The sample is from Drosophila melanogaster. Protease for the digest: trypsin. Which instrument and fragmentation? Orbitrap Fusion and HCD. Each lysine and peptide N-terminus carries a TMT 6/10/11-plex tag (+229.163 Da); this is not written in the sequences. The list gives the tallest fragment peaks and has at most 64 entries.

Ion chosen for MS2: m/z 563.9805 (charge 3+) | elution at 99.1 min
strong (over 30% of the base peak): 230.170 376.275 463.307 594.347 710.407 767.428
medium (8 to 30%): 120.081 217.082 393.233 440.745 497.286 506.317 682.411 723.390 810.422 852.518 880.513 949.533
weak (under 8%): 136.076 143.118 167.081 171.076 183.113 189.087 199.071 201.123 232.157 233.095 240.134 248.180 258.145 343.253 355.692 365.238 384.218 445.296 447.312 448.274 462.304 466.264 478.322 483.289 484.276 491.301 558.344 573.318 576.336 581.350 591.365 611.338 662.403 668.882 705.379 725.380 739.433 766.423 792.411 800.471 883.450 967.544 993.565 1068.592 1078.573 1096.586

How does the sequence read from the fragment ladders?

The precursor's neutral mass is 1688.920 Da, given m/z 563.9805 and charge 3+.

y ions: C-terminus first, starting mass water plus a proton (19.018):
y1 376.275: +357.257 = K(+229.16)
y2 463.307: +87.032 = S
y3 594.347: +131.040 = M
y4 723.390: +129.043 = E
y5 810.422: +87.032 = S
Last y ion to whole peptide (MH+): 879.50 = an unread stretch

The b series is read from the N-terminus and starts from a proton (1.007):
b1 393.233: +392.226 = Y with the terminal +229.16
b2 506.317: +113.084 = L/I
b4 710.407: +204.090 = a gap consistent with F + G
b5 767.428: +57.021 = G
b6 880.513: +113.085 = L/I
b7 967.544: +87.031 = S
b8 1096.586: +129.042 = E
What remains between the final b ion and the whole peptide (MH+, less water)? 575.33 = an unread stretch

These singly charged ions give only part of the sequence: YL(204.090 Da)GLSEMSK. Mass does not tell L from I, so L stands for either.

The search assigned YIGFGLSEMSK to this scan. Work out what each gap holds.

- GF: calculated 204.090, observed 204.090
Its calculated mass is 1688.921 Da, and the precursor gives 1688.920.

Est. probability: 99%
Fragment matches: y1 (376.275); y2 (463.307); y2++ (232.157); y3 (594.347); y4 (723.390); y5 (810.422); b1 (393.233); b2 (506.317); b4 (710.407); b5 (767.428); b6 (880.513); b7 (967.544); b8 (1096.586); y2-H2O (445.296); y3-H2O (576.336); y4-H2O (705.379); y5-H2O (792.411); b7-H2O (949.533); b8-H2O (1078.573); a1 (365.238); a2 (478.322); a4 (682.411); a5 (739.433); a6 (852.518); a8 (1068.592); internal LS-H2O (183.113); internal SE-CO (189.087); internal SE-H2O (199.071); internal LS (201.123); internal SE (217.082); internal GLS-H2O (240.134); internal GLS (258.145); Imm-F (120.081); Imm-Y (136.076); tag ion (230.170)